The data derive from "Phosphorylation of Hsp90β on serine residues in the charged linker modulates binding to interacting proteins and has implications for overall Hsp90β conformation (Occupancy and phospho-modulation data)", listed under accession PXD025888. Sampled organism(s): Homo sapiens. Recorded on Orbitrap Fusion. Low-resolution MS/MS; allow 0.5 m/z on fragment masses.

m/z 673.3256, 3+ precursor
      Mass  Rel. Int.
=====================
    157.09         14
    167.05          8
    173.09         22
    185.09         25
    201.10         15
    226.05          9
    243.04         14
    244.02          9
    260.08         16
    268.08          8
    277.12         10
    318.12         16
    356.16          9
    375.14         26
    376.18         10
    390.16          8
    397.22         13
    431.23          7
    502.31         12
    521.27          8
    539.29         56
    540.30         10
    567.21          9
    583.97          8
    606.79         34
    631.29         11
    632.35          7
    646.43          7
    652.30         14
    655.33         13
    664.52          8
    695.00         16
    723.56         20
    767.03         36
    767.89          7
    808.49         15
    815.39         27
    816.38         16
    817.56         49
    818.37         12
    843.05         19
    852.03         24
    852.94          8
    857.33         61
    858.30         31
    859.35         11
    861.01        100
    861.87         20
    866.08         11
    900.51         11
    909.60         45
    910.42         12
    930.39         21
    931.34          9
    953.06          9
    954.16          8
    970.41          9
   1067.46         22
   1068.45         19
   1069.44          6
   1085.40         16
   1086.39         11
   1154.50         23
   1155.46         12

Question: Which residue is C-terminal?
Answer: R, arginine.

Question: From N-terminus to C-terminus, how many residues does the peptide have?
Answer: 18 residues.

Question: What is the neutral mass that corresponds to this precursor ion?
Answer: In daltons, 2016.955, from (m/z − 1.00728) × 3.

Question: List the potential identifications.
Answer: LSPSTSGPHSHDYLPQER[Label:13C(6)15N(4)] (secure, 99%)

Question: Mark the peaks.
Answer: 185.09 y1, 539.29 y4, 652.30 y5, 815.39 y6, 930.39 y7, 1067.46 y8, 1154.50 y9, 646.43 y10²⁺, 431.23 y10³⁺, 695.00 y11²⁺, 723.56 y12²⁺, 767.03 y13²⁺, 817.56 y14²⁺, 861.01 y15²⁺, 909.60 y16²⁺, 606.79 y16³⁺, 953.06 y17²⁺, 201.10 b2, 167.05 y1-H2O, 521.27 y4-H2O, 808.49 y14-H2O²⁺, 852.03 y15-H2O²⁺, 900.51 y16-H2O²⁺, 173.09 a2, 540.30 y4+i, 816.38 y6+i, 931.34 y7+i, 1155.46 y9+i

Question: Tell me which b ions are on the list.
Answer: b2.